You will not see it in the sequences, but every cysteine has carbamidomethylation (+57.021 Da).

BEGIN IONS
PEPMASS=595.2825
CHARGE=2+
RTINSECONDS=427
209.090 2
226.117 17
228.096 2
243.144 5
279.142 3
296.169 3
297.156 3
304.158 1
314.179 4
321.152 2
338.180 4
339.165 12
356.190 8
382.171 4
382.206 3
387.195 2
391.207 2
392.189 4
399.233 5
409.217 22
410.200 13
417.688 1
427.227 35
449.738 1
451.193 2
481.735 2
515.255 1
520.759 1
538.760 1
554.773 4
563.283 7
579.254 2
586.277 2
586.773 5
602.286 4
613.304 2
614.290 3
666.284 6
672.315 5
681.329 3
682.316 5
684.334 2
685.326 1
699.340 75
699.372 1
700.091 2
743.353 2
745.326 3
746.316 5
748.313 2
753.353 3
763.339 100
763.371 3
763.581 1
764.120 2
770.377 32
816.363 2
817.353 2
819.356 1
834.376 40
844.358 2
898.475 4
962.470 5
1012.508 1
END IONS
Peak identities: y2 (304.158), y3 (451.193), y4 (579.254), y5 (666.284), y6 (763.339), y6²⁺ (382.171), y7 (834.376), y7²⁺ (417.688), y8 (962.470), y8²⁺ (481.735), y9²⁺ (538.760), b2 (228.096), b3 (356.190), b4 (427.227), y3-CH4SO (387.195), y4-CH4SO (515.255), y5-CH4SO (602.286), y6-CH4SO (699.340), y6-H2O (745.326), y6-NH3 (746.316), y7-CH4SO (770.377), y7-H2O (816.363), y7-NH3 (817.353), y8-CH4SO²⁺ (449.738), y9-CH4SO (1012.508), b3-H2O (338.180), b3-NH3 (339.165), b4-H2O (409.217), b4-NH3 (410.200), b6-H2O²⁺ (297.156), a4 (399.233), precursor-CH4SO²⁺ (563.283), precursor-H2O²⁺ (586.277), precursor-NH3²⁺ (586.773), NK internal (243.144), NKA internal (314.179)
Suggested sequence: (+42.01)-ANKAPSQM(+15.99)ER
ID confidence: 0.99
Mods: acetylation on the N-terminus and oxidation on M8 | Molecular formula: C47H80N16O18S | Calculated monoisotopic mass: 1188.5557 Da | Precursor error: -4.4 ppm | Bond coverage: 8 of 9 | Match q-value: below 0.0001 | Observed mass: 1188.550 Da

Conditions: Sample: Mus musculus. Experimental condition: material: spleen macrophages; health: beta-thalassemia; genotype: Hbbth3/+ (heterozygous beta1/beta2 globin deletion). Peptides were produced with trypsin as the protease. These spectra were measured on timsTOF Pro 2.